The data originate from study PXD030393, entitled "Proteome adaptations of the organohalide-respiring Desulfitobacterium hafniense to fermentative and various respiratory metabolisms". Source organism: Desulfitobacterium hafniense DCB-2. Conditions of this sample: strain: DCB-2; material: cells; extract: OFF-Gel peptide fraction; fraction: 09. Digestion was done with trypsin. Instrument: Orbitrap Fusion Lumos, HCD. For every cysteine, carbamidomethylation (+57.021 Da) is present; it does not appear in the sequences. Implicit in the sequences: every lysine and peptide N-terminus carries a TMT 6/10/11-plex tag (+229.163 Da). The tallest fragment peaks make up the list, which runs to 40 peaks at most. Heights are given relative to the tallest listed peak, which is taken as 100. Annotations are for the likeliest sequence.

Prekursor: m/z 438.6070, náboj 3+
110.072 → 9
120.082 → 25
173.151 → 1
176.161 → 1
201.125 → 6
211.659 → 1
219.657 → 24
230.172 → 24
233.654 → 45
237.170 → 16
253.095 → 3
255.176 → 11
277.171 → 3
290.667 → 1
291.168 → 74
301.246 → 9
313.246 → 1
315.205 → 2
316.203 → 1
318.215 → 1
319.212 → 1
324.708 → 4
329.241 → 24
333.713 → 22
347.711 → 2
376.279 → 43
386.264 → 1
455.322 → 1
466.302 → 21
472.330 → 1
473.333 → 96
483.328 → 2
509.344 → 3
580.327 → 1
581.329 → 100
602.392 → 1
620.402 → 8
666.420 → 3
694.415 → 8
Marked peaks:
m/z 110.07: imm. H
m/z 120.08: imm. F
m/z 230.17: tag ion
m/z 233.65: b2(2+)
m/z 237.17: y2(2+)
m/z 253.10: int. HD
m/z 291.17: b3(2+)
m/z 301.25: a1
m/z 329.24: b1
m/z 347.71: b4(2+)
m/z 376.28: y1
m/z 455.32: y2-H2O
m/z 466.30: b2
m/z 473.33: y2
m/z 581.33: b3
m/z 602.39: y3-H2O
m/z 620.40: y3
m/z 666.42: a4
m/z 694.42: b4
Putative peptide: VHDIFPK [99%]
Molecular formula: C57[13C]8H102N12[15N]2O14
Cleavages seen: 6 of 6
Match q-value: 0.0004
Protein: Polyamine aminopropyltransferase (speE, B8FZR1)
Residues: 219-225
Measured neutral mass: 1312.799 Da